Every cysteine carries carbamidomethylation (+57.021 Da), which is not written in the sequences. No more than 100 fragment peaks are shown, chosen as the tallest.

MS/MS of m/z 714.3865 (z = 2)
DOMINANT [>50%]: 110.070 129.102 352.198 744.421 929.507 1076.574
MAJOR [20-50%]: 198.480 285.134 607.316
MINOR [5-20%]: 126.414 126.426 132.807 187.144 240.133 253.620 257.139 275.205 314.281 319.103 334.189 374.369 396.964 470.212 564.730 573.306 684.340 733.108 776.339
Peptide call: TLHFGQPTAAEKK [fairly high]
Modifications: none
Theoretical neutral mass: 1426.7569 Da
Bond coverage: 5 of 12
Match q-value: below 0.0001
Protein match: Probable Xaa-Pro aminopeptidase P (SMACR_08089, A0A8S8ZKU6)
Position in protein: 497-509
Species: Sordaria macrospora
Stretches of unproven order: T1-L2, G5-Q6, P7-E11
Peaks accounted for: immonium H 110.070 | y1-H2O 129.102 | a2 187.144 | int HF-CO 257.139 | y2 275.205 | int HF 285.134 | b3-H2O 334.189 | b3 352.198 | int HFGQ 470.212 | y11^2 607.316 | b6 684.340 | y7 744.421 | y9 929.507 | y10 1076.574

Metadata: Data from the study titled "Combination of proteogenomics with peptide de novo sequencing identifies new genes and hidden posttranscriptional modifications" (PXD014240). The sample was taken from Sordaria macrospora. Sample details: strain: R19027 (wild type); genotype: wild type; genome: PRJNA391581; material: mycelium; time: 7 days; medium: BMM liquid medium; method: trypsin digestion, pH 8. Proteins were cut into peptides with trypsin.